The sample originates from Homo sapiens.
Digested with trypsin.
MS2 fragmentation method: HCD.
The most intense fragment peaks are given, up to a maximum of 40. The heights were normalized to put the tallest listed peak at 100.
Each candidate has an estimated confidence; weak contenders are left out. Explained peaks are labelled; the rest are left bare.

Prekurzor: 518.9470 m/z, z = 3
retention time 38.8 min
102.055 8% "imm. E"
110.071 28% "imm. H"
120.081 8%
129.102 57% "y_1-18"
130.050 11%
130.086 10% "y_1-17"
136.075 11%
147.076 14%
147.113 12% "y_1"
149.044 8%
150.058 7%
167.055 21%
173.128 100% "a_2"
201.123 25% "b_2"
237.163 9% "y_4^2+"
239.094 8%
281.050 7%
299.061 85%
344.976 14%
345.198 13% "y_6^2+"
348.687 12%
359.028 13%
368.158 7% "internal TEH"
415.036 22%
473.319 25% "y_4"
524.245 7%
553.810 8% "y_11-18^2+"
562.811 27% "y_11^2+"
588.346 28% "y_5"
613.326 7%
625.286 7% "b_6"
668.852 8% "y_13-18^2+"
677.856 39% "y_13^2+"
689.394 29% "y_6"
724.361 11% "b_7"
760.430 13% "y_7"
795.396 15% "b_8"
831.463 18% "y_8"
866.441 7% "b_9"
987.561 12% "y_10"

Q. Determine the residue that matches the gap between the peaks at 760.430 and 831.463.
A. Gap: 71.033 | Match: alanine (A) | Residue mass: 71.037

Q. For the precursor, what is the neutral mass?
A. Take the m/z, subtract 1.00728, multiply what remains by 3, and you get 1553.819 Da.

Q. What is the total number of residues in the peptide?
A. Length: 15 residues.

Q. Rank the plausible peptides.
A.
#1 SLTEHGVAATDGRLK | 99%

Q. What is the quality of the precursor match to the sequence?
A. The calculated value is m/z 518.9460, and the resulting error is +1.9 ppm.